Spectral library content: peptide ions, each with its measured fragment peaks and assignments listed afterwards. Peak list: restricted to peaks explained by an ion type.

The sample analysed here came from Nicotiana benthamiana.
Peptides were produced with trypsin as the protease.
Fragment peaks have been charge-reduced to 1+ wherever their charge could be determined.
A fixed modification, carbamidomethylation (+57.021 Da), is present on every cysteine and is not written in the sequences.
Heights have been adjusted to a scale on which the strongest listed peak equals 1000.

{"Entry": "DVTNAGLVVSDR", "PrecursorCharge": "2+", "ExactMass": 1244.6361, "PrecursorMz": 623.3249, "mz": [158.092, 173.128, 175.119, 186.087, 187.107, 188.102, 198.087, 201.123, 215.102, 216.097, 287.135, 290.146, 298.137, 316.150, 344.157, 356.192, 377.177, 412.182, 430.193, 457.240, 476.246, 483.219, 484.202, 501.230, 541.224, 558.250, 575.314, 614.322, 654.306, 688.398, 745.419, 816.456, 913.473, 930.499, 1014.520, 1031.547], "intensity": [24, 29, 192, 38, 599, 20, 40, 34, 324, 149, 63, 23, 77, 84, 22, 20, 181, 45, 36, 29, 313, 21, 34, 161, 38, 20, 497, 27, 21, 191, 1000, 498, 35, 377, 127, 410], "ion": ["y1-NH3", "internal VT-CO", "y1", "internal NA", "a2", "internal TN-CO", "internal TN-H2O", "internal VT", "b2", "internal TN", "internal TNA", "y2", "b3-H2O", "b3", "internal TNAG", "internal NAGL", "y3", "b4-H2O", "b4", "y9-NH3^2", "y4", "b5-H2O", "b5-NH3", "b5", "b6-NH3", "b6", "y5", "precursor-H2O^2", "b7-NH3", "y6", "y7", "y8", "y9-NH3", "y9", "y10-NH3", "y10"]}
Estimated confidence: almost certain, 99%

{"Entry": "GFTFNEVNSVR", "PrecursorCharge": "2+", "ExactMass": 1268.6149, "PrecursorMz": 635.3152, "mz": [102.055, 120.081, 175.119, 177.102, 205.097, 288.134, 306.145, 361.219, 475.261, 550.227, 574.330, 703.372, 800.386, 817.415, 964.483, 1047.519, 1065.531], "intensity": [59, 344, 178, 403, 270, 201, 251, 81, 328, 63, 396, 413, 88, 1000, 505, 112, 340], "ion": ["E immonium", "F immonium", "y1", "a2", "b2", "b3-H2O", "b3", "y3", "y4", "b5-NH3", "y5", "y6", "y7-NH3", "y7", "y8", "y9-H2O", "y9"]}
Estimated confidence: almost certain, 99%

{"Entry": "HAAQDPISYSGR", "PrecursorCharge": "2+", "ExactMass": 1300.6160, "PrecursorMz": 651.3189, "mz": [101.071, 110.071, 136.076, 175.119, 181.108, 209.103, 244.093, 262.129, 280.141, 408.200, 523.226, 569.267, 779.405, 894.427, 1022.489, 1093.526, 1164.562, 1301.627], "intensity": [23, 229, 12, 33, 118, 335, 23, 29, 46, 28, 126, 12, 410, 56, 70, 350, 145, 1000], "ion": ["Q immonium", "H immonium", "Y immonium", "y1", "a2", "b2", "internal QD", "b3-H2O", "b3", "b4", "b5", "y5", "y7", "y8", "y9", "y10", "y11", "precursor"]}
Estimated confidence: highly likely, 90%

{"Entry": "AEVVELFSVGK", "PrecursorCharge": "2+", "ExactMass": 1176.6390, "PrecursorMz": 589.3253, "mz": [102.055, 120.081, 129.102, 130.086, 147.113, 173.092, 201.087, 204.134, 300.155, 303.202, 390.236, 537.303, 650.387, 779.429, 878.497, 977.565], "intensity": [240, 862, 305, 147, 315, 495, 1000, 137, 363, 108, 143, 218, 270, 660, 714, 466], "ion": ["E immonium", "F immonium", "y1-H2O", "y1-NH3", "y1", "a2", "b2", "y2", "b3", "y3", "y4", "y5", "y6", "y7", "y8", "y9"]}
Estimated confidence: almost certain, 99%

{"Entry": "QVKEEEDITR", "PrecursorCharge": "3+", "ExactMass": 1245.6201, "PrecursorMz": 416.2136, "mz": [101.071, 102.055, 175.119, 259.141, 276.167, 389.250, 468.244, 504.277, 597.288, 633.319, 762.359, 891.400, 1019.497], "intensity": [182, 383, 412, 60, 1000, 261, 92, 379, 115, 109, 57, 90, 129], "ion": ["a1", "E immonium", "y1", "y2-NH3", "y2", "y3", "b4-NH3", "y4", "b5-NH3", "y5", "y6", "y7", "y8"]}
Estimated confidence: almost certain, 99%

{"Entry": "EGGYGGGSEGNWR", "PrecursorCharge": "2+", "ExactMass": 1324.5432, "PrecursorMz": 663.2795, "mz": [102.055, 136.075, 169.061, 175.119, 187.071, 193.097, 221.092, 226.082, 244.093, 278.114, 361.196, 379.161, 389.145, 407.156, 446.167, 475.241, 503.187, 532.262, 560.208, 661.304, 748.336, 805.358, 844.364, 862.378, 901.390, 902.373, 919.400, 1082.464, 1121.478, 1139.485, 1178.501], "intensity": [21, 499, 65, 91, 35, 121, 40, 25, 128, 27, 42, 107, 56, 13, 73, 15, 38, 169, 21, 107, 134, 233, 26, 424, 48, 28, 1000, 124, 18, 49, 14], "ion": ["a1", "Y immonium", "b2-H2O", "y1", "b2", "internal GY-CO", "internal GY", "b3-H2O", "b3", "internal GGY", "y2", "a4", "b4-H2O", "b4", "b5-H2O", "y3", "b6-H2O", "y4", "b7-H2O", "y5", "y6", "y7", "y8-H2O", "y8", "y9-H2O", "y9-NH3", "y9", "y10", "y11-H2O", "y11", "y12-H2O"]}
Estimated confidence: almost certain, 99%